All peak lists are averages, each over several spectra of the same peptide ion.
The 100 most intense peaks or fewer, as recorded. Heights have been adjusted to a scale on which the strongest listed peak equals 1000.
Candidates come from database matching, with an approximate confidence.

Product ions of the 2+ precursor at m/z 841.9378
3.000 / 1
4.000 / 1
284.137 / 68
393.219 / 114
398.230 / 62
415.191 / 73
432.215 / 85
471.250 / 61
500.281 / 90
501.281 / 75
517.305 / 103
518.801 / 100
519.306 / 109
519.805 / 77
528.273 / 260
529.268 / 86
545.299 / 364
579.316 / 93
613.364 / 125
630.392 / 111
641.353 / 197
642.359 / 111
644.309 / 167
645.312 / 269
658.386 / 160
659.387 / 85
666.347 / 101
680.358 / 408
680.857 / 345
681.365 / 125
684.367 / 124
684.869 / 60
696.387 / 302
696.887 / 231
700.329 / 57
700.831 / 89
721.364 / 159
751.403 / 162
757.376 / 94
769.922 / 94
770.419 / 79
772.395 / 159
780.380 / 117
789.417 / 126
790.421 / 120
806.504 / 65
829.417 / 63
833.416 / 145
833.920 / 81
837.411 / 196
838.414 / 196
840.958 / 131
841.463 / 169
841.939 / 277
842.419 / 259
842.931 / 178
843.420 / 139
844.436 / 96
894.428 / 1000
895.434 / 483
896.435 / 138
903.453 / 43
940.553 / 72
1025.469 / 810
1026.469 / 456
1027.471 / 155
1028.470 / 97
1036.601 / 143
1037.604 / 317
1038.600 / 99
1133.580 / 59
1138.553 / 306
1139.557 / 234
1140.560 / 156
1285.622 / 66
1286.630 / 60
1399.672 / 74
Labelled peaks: 393.22 y3 | 398.23 b4 | 517.31 a5 | 528.27 b5-17 | 529.27 b5-17 iso1 | 545.30 b5 | 579.32 y5 | 630.39 a6 | 641.35 b6-17 | 642.36 b6-17 iso1 | 658.39 b6 | 659.39 b6 iso1 | 666.35 y6 | 700.33 y13^2 | 700.83 y13^2 iso1 | 772.40 b7-17 | 780.38 y7 | 789.42 b7 | 790.42 b7 iso1 | 829.42 b8-17 | 833.42 prec-17^2 | 833.92 prec-17^2 iso1 | 837.41 y8 | 838.41 y8 iso1 | 894.43 y9 | 895.43 y9 iso1 | 896.44 y9 iso2 | 903.45 b9 | 1025.47 y10 | 1026.47 y10 iso1 | 1027.47 y10 iso2 | 1028.47 y10 iso3 | 1138.55 y11 | 1139.56 y11 iso1 | 1140.56 y11 iso2 | 1285.62 y12 | 1286.63 y12 iso1 | 1399.67 y13
Potential peptides:
- GLLNFLMGGNSSVFAR - 99%
Chemical formula: C75H119N21O21S | Backbone bonds with an ion: 10 of 15 | Stretches of unproven order: G1-L3, S12-V13, F14-R16

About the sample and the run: Origin (species): Zea mays. Fragmented by CID.